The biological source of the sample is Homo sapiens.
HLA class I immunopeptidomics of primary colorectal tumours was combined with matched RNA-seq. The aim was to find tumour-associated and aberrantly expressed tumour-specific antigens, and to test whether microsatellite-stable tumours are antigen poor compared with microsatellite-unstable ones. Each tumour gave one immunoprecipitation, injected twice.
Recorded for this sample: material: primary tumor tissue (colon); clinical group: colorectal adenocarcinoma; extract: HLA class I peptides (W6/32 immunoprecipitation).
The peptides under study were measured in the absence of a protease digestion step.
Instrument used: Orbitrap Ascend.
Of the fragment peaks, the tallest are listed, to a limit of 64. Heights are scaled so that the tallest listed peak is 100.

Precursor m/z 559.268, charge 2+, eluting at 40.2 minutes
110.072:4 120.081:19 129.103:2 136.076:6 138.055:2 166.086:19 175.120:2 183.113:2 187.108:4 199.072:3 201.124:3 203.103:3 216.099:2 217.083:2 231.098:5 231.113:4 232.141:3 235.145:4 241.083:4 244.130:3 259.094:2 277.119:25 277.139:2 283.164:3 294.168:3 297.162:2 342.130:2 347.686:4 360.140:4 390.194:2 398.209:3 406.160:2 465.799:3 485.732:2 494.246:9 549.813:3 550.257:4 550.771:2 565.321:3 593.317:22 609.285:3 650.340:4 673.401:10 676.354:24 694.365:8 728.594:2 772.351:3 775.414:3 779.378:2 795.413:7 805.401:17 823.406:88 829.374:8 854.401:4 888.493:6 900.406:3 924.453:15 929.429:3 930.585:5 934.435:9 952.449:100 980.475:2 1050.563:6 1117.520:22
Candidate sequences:
1) HRAEVTEEF (high, 99%)
Calculated mass: 1116.5200 Da; Share of listed intensity explained: 75%; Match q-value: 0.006; Protein's organism: Homo sapiens; Neutral mass: 1116.521 Da
Assignments:
H immonium 110.072
F immonium 120.081
y(1) 166.086
int. VT-H2O 183.113
int. VT 201.124
int. TE-CO 203.103
int. TE 231.098
int. EE-H2O 241.083
int. EE 259.094
y(2)-H2O 277.119
b(2)-NH3 277.139
b(2) 294.168
b(5)^2 297.162
int. TEE-H2O 342.130
b(6)^2 347.686
int. TEE 360.140
y(3)-H2O 406.160
b(4) 494.246
parent-H2O^2 550.257
a(5) 565.321
b(5) 593.317
b(6)-H2O 676.354
b(6) 694.365
a(7) 795.413
b(7)-H2O 805.401
b(7) 823.406
a(8) 924.453
b(8)-H2O 934.435
b(8) 952.449
y(8) 980.475